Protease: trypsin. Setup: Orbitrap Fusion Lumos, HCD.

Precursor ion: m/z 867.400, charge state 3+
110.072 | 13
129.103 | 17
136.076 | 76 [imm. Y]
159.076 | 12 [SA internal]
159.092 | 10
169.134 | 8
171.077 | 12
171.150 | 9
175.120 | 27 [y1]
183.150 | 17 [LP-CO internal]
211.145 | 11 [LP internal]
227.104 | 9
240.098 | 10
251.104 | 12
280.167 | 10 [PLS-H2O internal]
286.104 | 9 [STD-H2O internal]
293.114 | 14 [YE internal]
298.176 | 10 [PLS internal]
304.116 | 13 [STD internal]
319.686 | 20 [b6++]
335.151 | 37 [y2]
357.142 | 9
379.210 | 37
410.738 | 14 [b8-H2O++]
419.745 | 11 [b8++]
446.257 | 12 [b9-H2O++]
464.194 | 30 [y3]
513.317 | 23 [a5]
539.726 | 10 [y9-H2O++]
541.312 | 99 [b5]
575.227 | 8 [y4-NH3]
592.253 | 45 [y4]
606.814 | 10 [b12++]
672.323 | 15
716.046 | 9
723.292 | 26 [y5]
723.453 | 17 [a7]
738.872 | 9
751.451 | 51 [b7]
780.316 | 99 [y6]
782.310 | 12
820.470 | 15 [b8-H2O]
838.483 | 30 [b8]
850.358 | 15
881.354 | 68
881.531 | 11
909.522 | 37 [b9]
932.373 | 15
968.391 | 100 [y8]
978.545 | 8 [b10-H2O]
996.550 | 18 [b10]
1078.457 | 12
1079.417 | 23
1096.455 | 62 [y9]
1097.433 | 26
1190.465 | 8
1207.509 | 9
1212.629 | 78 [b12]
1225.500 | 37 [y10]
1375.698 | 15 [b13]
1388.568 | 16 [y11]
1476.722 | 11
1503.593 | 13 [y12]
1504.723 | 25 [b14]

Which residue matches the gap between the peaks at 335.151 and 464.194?
They sit 129.043 apart, and that matches glutamate (E) (residue mass 129.043).

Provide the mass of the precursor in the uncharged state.
2599.178 Da. Working: subtract the proton mass 1.00728 from the m/z, then multiply by 3.

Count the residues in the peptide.
Residues: 23.

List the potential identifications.
VRDGLPLSASTDYEQSTGMQEC[+57.0215]R
Confidence: 0.99

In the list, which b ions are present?
b5, b6, b7, b8, b9, b10, b12, b13 and b14.

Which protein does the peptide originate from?
Vesicle-trafficking protein SEC22a (SEC22A, Q96IW7), residues 12 to 34.

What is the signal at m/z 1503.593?
m/z 1503.593 is due to y12, that is, the last 12 residues (DYEQSTGMQECR), charge 1+.